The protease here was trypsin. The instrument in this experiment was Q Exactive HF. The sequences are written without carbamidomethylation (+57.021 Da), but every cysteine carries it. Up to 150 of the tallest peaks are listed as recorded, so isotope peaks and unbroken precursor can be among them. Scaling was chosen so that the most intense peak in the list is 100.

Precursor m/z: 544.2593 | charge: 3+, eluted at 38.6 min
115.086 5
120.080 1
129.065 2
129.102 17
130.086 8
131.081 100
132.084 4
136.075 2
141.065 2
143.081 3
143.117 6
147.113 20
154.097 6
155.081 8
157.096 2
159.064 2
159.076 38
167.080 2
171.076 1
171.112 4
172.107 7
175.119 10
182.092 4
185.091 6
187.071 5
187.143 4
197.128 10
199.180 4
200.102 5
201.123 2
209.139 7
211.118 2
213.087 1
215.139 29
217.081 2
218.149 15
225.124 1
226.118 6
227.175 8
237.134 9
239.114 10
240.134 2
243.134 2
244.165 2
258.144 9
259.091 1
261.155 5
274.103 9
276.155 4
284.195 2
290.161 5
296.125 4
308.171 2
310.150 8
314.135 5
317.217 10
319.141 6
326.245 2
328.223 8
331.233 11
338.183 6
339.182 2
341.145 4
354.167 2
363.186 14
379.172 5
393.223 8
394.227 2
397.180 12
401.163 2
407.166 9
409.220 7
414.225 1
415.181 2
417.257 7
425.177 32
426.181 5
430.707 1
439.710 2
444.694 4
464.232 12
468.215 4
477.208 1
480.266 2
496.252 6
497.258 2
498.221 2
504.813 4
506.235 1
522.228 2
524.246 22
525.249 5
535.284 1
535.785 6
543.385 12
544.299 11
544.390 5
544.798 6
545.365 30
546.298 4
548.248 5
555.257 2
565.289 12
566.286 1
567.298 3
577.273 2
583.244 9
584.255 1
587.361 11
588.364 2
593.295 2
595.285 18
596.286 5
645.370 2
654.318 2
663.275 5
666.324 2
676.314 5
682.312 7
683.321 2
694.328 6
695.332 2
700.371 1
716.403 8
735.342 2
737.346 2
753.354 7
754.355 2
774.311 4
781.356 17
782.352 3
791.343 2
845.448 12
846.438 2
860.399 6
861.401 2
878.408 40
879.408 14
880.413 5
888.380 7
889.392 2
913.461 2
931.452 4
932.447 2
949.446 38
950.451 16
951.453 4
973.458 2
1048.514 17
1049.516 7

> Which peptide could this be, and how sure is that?
  SADATHVAPSETTSEK (confidence 99%)

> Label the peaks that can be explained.
mz,ion
129.102,y1-H2O
130.086,y1-NH3
131.081,a2
132.084,a2 isotope
141.065,b2-H2O
143.117,internal VA-CO
147.113,y1
157.096,internal PS-CO
159.076,b2
167.080,internal PS-H2O
171.112,internal VA
185.091,internal PS
187.071,internal AD
209.139,internal HV-CO
211.118,internal TH-CO
217.081,internal SE
237.134,internal HV
239.114,internal TH
258.144,y2-H2O
274.103,b3
276.155,y2
296.125,internal PSE-H2O
308.171,internal HVA
310.150,internal ATH
314.135,internal PSE
338.183,internal THV
339.182,internal THV isotope
363.186,y3
409.220,internal ATHV
415.181,internal PSET
425.177,internal DATH
426.181,internal DATH isotope
430.707,y8-H2O++
439.710,y8++
464.232,y4
548.248,y5-NH3
565.289,y5
583.244,b6
593.295,y11++
654.318,a7
676.314,y6-H2O
682.312,b7
683.321,b7 isotope
694.328,y6
695.332,y6 isotope
735.342,b8-H2O
753.354,b8
754.355,b8 isotope
781.356,y7
782.352,y7 isotope
860.399,y8-H2O
861.401,y8-H2O isotope
878.408,y8
879.408,y8 isotope
880.413,y8 2nd isotope
949.446,y9
950.451,y9 isotope
951.453,y9 2nd isotope
1048.514,y10
1049.516,y10 isotope

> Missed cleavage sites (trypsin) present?
Missed sites: 0.

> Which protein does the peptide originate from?
dihydrolipoyllysine-residue succinyltransferase (LOC100813488, I1M6P8), residues 172 to 187.